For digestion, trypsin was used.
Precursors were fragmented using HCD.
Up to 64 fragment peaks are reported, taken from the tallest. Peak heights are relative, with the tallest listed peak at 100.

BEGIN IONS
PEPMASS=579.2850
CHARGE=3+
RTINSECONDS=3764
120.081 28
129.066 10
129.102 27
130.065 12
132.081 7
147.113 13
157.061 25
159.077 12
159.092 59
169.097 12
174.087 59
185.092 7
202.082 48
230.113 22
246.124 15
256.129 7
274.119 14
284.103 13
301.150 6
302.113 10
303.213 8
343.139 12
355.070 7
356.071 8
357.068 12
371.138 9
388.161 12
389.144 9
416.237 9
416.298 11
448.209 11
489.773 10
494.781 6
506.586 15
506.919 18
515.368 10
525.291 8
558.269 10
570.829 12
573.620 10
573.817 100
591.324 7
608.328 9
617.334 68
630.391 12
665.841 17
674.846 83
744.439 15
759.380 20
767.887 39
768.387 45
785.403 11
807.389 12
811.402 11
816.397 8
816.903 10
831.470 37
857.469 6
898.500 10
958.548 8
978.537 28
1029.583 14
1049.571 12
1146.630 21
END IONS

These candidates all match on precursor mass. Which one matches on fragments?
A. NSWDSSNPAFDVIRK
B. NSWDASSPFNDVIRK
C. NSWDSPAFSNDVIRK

C, sequence NSWDSPAFSNDVIRK.

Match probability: 0.99
Assigned peaks:
- y(1), 147.113
- y(2), 303.213
- y(3), 416.298
- y(4), 515.368
- y(5), 630.391
- y(6), 744.439
- y(7), 831.470
- y(7)^2, 416.237
- y(8), 978.537
- y(8)^2, 489.773
- y(9), 1049.571
- y(9)^2, 525.291
- y(10), 1146.630
- y(10)^2, 573.817
- y(11)^2, 617.334
- y(12)^2, 674.846
- y(13)^2, 767.887
- y(14)^2, 811.402
- b(2), 202.082
- b(3), 388.161
- y(1)-H2O, 129.102
- y(11)-H2O^2, 608.328
- y(12)-H2O^2, 665.841
- y(13)-NH3^2, 759.380
- b(3)-NH3, 371.138
- a(2), 174.087
- internal-PA, 169.097
- internal-SP, 185.092
- internal-SW-CO, 246.124
- internal-SPA, 256.129
- internal-SW, 274.119
- internal-WD, 302.113
- internal-SWD, 389.144
- F immonium, 120.081
- W immonium, 159.092
- y(13)^2 iso1, 768.387